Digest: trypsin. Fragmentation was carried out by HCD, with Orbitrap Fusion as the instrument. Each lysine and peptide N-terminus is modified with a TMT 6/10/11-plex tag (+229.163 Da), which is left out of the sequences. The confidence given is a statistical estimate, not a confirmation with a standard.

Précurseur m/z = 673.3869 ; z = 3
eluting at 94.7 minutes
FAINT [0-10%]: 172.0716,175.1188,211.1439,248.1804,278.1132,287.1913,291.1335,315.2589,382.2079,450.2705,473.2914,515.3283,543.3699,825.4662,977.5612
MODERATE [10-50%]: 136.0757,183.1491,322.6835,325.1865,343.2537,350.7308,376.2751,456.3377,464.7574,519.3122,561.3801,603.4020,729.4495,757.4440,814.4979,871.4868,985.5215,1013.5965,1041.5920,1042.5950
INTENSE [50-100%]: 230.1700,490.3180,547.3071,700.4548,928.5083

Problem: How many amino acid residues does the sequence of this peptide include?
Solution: Residues: 14.

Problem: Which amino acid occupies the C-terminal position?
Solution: Lysine (K)

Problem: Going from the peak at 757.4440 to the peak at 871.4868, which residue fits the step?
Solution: Between the peaks lies a gap of 114.0428, matching asparagine (N), for which the residue mass is 114.0429.

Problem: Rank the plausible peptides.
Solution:
1) GPYPLNGIYNPINK [99%]

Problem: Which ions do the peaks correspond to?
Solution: [(376.2751, "y(1)"), (490.3180, "y(2)"), (603.4020, "y(3)"), (700.4548, "y(4)"), (350.7308, "y(4)++"), (814.4979, "y(5)"), (977.5612, "y(6)"), (287.1913, "b(1)"), (547.3071, "b(3)"), (757.4440, "b(5)"), (871.4868, "b(6)"), (928.5083, "b(7)"), (1041.5920, "b(8)"), (473.2914, "y(2)-NH3"), (519.3122, "a(3)"), (729.4495, "a(5)"), (1013.5965, "a(8)"), (172.0716, "int NG"), (183.1491, "int PL-CO"), (211.1439, "int PL"), (278.1132, "int YN"), (325.1865, "int PLN"), (382.2079, "int PLNG"), (136.0757, "immonium Y"), (230.1700, "cleaved tag"), (1042.5950, "b(8) isotope")]

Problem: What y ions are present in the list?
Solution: y1, y2, y3, y4, y5 and y6.

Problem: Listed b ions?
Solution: b1, b3, b5, b6, b7 and b8.

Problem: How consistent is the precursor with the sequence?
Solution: Calc. m/z 673.3874, error -0.7 ppm.